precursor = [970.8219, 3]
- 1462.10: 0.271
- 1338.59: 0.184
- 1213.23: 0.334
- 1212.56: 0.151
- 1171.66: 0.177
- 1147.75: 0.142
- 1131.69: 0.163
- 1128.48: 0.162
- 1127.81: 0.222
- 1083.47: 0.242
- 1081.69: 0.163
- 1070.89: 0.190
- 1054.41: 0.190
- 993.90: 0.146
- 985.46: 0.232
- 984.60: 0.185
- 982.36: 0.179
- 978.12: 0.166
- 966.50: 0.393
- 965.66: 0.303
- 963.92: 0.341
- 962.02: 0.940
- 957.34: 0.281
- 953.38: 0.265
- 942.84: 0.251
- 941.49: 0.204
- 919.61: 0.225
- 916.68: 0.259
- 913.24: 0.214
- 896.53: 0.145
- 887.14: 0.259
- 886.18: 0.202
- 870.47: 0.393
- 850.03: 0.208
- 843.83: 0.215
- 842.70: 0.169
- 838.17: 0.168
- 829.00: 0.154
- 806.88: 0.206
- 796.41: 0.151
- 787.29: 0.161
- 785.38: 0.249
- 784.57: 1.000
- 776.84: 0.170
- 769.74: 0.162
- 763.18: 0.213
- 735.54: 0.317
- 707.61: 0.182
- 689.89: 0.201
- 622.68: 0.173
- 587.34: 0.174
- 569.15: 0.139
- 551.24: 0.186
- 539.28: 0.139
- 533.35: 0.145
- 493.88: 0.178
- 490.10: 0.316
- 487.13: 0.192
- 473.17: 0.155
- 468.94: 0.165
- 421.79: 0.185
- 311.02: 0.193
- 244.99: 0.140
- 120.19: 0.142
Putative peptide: APGFDGILGDMVGLPPEWTDKGPGVSAAR
Reliability: good
Theoretical neutral mass: 2909.4382 Da
Mass error: +2.0 ppm
Intensity explained: 20%
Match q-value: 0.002
Assigned peaks:
120.19  imm F
421.79  y9^2
735.54  y14^2
769.74  b16^2
784.57  y15^2
842.70  y9
957.34  y10
984.60  y19^2
1070.89  y21^2
1127.81  b22^2
1212.56  b13-H2O or y24^2

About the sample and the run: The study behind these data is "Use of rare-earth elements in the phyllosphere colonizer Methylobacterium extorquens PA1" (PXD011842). The biological source of the sample is Methylorubrum extorquens PA1. The proteins underwent trypsin digestion. Data were collected with HCD fragmentation on Orbitrap Fusion. Fragment m/z values are accurate only to about 0.5.